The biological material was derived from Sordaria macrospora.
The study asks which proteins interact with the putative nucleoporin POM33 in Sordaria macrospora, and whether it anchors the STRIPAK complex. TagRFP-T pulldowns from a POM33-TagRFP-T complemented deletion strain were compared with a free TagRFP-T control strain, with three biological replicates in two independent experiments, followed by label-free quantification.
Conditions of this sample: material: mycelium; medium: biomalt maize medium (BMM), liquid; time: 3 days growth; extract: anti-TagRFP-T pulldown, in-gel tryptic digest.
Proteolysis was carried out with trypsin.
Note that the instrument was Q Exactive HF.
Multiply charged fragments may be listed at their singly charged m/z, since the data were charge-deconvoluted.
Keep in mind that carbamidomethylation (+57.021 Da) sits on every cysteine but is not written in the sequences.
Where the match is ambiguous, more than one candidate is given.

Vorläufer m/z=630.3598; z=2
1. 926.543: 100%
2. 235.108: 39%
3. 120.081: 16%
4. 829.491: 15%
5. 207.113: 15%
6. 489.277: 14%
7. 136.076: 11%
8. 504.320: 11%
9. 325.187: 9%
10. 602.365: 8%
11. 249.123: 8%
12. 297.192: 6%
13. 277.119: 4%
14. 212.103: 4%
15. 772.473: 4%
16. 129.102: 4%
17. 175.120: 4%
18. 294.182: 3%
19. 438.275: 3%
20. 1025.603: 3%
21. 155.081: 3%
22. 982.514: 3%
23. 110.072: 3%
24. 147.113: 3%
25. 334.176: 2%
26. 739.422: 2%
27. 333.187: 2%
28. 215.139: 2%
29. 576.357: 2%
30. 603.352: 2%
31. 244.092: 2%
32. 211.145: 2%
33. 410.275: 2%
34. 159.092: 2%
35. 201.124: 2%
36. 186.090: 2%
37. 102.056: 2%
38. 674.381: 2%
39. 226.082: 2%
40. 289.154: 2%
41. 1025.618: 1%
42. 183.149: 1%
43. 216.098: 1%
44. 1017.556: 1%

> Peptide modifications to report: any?
No, none to report.

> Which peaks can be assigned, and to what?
{"175.120": "y1 +R", "333.187": "y3 +GT", "489.277": "y5 +GV", "602.365": "y6 +I", "772.473": "y8 +GL", "829.491": "y9 +G", "926.543": "y10 +P", "1025.603": "y11 +V", "235.108": "b2 +YA", "334.176": "b3 +V", "207.113": "a2", "155.081": "internal-PG", "212.103": "internal-PGG", "325.187": "internal-AVPG", "136.076": "imm. Y"}

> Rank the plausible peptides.
YAVPGGLIGVGTR
ID confidence: secure, 99%